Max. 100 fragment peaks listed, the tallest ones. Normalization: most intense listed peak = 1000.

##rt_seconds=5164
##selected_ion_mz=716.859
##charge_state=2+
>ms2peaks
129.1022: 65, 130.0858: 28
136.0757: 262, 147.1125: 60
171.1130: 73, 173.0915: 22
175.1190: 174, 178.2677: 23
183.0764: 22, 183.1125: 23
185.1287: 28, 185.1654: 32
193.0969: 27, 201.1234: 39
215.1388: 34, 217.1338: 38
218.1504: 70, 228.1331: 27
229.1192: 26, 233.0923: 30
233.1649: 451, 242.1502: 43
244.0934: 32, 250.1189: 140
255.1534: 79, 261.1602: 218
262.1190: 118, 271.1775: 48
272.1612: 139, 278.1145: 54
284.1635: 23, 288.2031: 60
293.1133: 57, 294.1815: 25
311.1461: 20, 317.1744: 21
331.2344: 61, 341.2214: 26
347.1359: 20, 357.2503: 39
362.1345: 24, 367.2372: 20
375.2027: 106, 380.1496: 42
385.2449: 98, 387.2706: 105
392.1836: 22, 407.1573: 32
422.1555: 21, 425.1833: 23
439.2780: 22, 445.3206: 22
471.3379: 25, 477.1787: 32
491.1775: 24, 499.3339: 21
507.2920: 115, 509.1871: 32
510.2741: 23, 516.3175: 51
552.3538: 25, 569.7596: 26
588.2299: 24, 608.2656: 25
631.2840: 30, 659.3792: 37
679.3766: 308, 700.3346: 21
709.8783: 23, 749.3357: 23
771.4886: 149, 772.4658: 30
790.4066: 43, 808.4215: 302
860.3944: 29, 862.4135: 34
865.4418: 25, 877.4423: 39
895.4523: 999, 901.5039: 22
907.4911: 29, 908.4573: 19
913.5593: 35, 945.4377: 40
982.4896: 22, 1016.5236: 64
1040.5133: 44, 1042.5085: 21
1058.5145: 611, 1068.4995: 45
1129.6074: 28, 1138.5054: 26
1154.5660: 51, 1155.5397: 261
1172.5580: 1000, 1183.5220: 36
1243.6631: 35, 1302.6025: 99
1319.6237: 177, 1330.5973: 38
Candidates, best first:
1) LFNYSEYEVLR (prob. 99%)
Molecular formula: C67H97N15O20
Matched intensity: 69%
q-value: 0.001
Annotation:
- 136.0757: immonium Y
- 175.1190: y1
- 201.1234: int. EV-CO
- 229.1192: int. EV
- 233.1649: a2
- 250.1189: int. NY-CO
- 261.1602: b2
- 262.1190: int. FN
- 271.1775: y2-NH3
- 278.1145: int. NY
- 288.2031: y2
- 293.1133: int. EY
- 375.2027: b3
- 387.2706: y3
- 392.1836: int. YEV
- 422.1555: int. EYE
- 425.1833: int. FNY
- 509.1871: int. SEYE
- 516.3175: y4
- 608.2656: b5-NH3
- 679.3766: y5
- 790.4066: y6-H2O
- 808.4215: y6
- 877.4423: y7-H2O
- 895.4523: y7
- 1040.5133: y8-H2O
- 1058.5145: y8
- 1155.5397: y9-NH3
- 1172.5580: y9
- 1302.6025: y10-NH3
- 1319.6237: y10

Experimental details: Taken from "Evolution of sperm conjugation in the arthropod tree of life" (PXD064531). Experimental condition: organism: Lepyronia quadrangularis; material: spermatostyles (pooled from several males); extract: SDS-PAGE gel slice, in-gel tryptic digest; fraction: gel slice 3. Digest: trypsin. The mass spectrometer was Orbitrap Fusion Lumos.